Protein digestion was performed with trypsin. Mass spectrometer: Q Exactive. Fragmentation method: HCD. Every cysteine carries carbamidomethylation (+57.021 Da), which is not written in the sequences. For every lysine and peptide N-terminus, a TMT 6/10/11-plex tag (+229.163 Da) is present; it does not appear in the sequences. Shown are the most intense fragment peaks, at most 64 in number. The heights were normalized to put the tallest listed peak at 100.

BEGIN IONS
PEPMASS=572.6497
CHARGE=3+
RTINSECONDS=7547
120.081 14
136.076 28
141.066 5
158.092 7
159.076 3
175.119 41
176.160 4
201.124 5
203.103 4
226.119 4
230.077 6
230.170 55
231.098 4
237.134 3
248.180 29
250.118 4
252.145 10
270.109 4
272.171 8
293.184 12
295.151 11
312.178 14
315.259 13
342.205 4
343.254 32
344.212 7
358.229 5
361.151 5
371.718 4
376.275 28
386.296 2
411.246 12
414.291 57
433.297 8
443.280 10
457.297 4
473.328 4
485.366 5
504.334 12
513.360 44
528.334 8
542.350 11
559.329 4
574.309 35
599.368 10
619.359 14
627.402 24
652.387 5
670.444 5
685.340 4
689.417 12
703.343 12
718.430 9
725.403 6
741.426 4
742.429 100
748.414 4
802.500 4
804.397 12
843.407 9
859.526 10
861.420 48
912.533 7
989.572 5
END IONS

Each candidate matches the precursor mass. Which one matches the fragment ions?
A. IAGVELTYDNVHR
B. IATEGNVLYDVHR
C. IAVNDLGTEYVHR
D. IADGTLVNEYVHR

Choice C, IAVNDLGTEYVHR. Number of matched b and y ions: 5 for A, 5 for B, 12 for C and 7 for D.

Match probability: 99%
Fragment annotation:
  136.076 imm(Y)
  141.066 internal-GT-H2O
  158.092 y1-NH3
  159.076 internal-GT
  175.119 y1
  203.103 internal-TE-CO
  230.077 internal-ND
  230.170 cleaved tag
  231.098 internal-TE
  237.134 internal-VH
  295.151 y2-NH3
  312.178 y2
  315.259 a1
  343.254 b1
  386.296 a2
  411.246 y3
  414.291 b2
  485.366 a3
  513.360 b3
  574.309 y4
  627.402 b4
  685.340 y5-H2O
  725.403 b5-NH3
  742.429 b5
  804.397 y6
  843.407 y7-H2O
  861.420 y7
  912.533 b7